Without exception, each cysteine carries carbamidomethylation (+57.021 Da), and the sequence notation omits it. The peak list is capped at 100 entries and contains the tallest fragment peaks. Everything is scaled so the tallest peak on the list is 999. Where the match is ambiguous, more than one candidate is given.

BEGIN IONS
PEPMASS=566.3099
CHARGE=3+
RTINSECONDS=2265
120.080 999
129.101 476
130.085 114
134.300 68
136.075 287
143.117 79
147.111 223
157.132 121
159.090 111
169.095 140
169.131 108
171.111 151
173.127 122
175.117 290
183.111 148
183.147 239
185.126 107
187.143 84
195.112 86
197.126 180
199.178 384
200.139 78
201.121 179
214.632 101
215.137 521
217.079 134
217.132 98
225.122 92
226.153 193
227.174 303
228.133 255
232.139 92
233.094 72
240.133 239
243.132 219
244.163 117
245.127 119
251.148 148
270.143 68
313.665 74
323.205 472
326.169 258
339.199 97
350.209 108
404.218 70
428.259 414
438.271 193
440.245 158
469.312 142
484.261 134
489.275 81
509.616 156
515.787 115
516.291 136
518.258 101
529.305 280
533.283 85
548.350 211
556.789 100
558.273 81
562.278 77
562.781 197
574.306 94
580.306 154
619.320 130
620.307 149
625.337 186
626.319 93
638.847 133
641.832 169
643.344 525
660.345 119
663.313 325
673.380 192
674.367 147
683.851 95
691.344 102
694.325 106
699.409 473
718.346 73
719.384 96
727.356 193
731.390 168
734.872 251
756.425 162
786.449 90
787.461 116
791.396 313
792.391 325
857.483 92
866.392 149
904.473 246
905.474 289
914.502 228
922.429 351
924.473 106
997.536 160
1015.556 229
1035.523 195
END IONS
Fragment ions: 175.117 -> y1 +R, 232.139 -> y2 +G, 428.259 -> y4 +PV, 214.632 -> y4^2, 529.305 -> y5 +T, 643.344 -> y6 +N, 756.425 -> y7 +L, 857.483 -> y8 +T, 914.502 -> y9 +G, 1015.556 -> y10 +T, 243.132 -> b2 +EL, 625.337 -> y6-H2O, 626.319 -> y6-NH3, 313.665 -> y6-NH3^2, 997.536 -> y10-H2O, 719.384 -> y15-NH3^2, 225.122 -> b2-H2O, 326.169 -> b3-H2O, 215.137 -> a2, 240.133 -> int PAA, 270.143 -> int TPA, 339.199 -> int PAAV, 440.245 -> int PAAVT
Peptide call: ELTPAAVTGTLNTPVGR
ID confidence: 99%
Modified residues: none
Molecular formula: C73H125N21O25
Calculated mass: 1695.9155 Da
Bond coverage: 10 of 16
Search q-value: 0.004
Precursor neutral mass: 1695.908 Da
Residues the ladder does not order: E1-L2, T3-V7, P14-V15

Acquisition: Protease: trypsin. The measurements used Orbitrap Exploris 480 as the mass spectrometer and HCD for fragmentation.